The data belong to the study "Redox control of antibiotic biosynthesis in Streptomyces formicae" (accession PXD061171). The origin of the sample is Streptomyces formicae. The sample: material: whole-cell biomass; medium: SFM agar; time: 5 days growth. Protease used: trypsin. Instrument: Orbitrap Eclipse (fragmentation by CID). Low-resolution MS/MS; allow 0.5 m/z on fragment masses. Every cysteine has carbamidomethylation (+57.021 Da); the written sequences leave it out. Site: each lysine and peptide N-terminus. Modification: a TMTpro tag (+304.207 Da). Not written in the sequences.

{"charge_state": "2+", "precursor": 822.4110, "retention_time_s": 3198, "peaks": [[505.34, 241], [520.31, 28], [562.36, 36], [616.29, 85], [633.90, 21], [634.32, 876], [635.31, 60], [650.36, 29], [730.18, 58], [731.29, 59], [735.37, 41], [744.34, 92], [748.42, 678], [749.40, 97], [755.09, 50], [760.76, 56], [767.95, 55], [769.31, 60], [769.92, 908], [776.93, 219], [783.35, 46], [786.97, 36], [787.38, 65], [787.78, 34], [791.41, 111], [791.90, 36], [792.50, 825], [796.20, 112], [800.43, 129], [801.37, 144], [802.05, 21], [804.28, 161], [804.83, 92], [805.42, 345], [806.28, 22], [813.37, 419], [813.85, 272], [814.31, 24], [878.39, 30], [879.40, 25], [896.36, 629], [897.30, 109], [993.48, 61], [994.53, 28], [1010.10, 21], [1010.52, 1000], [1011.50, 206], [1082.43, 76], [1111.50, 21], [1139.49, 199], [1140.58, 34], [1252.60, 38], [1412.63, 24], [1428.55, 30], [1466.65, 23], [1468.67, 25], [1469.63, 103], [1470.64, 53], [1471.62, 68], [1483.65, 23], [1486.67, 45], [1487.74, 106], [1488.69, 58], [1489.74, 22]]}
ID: TRADFDELCGR, near certain
Chemical formula: C62[13C]7H111N19[15N]2O23S
Calculated mass: 1642.8058 Da
Precursor error: +1.0 ppm
Cleavages seen: 7 of 10
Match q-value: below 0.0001
Protein's organism: Streptomyces formicae
Explained peaks:
505.34,y4
634.32,y5 +E
896.36,y7 +FD
1082.43,y9 +AD
562.36,b2 +TR
748.42,b4 +AD
1010.52,b6 +FD
1139.49,b7 +E
1252.60,b8 +L
1412.63,b9 +C
1469.63,b10 +G
616.29,b3-NH3 or y5-H2O
813.37,parent-H2O++
635.31,y5 isotope
897.30,y7 isotope
1140.58,b7 isotope
1470.64,b10 isotope